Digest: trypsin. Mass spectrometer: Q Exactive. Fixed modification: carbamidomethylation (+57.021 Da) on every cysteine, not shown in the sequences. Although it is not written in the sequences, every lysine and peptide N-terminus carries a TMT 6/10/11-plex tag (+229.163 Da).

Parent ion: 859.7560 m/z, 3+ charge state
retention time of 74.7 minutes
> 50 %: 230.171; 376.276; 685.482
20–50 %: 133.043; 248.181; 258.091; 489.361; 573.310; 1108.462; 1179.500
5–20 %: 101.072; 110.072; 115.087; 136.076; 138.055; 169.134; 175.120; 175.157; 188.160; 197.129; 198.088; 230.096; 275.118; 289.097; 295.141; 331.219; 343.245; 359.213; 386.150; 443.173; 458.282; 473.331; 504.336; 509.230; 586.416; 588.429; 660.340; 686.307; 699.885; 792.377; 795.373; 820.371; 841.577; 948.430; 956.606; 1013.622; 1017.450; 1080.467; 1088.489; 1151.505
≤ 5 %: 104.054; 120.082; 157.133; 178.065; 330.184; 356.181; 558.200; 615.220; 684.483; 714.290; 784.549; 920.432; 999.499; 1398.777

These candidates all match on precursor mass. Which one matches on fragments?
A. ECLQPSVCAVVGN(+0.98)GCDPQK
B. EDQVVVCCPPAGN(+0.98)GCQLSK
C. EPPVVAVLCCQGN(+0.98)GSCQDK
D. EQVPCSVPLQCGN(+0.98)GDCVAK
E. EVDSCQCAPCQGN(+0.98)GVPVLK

E fits best. Compare the matched b and y ions: 3 for A, 2 for B, 2 for C, 2 for D and 18 for E.

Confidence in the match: 98%
Marked peaks: 376.276: y1 | 489.361: y2 | 588.429: y3 | 685.482: y4 | 343.245: y4^2 | 784.549: y5 | 841.577: y6 | 956.606: y7 | 1013.622: y8 | 699.885: y11^2 | 359.213: b1 | 458.282: b2 | 573.310: b3 | 660.340: b4 | 820.371: b5 | 948.430: b6 | 1108.462: b7 | 1179.500: b8 | 331.219: a1 | 792.377: a5 | 920.432: a6 | 1080.467: a7 | 1151.505: a8 | 169.134: VP-CO internal | 197.129: VP internal | 230.096: PC-CO internal | 258.091: PC internal | 289.097: CQ internal | 386.150: PCQ internal | 443.173: PCQG internal | 558.200: PCQGN(+0.98) internal | 615.220: PCQGN(+0.98)G internal | 101.072: immonium Q | 133.043: immonium C(cam) | 230.171: tag ion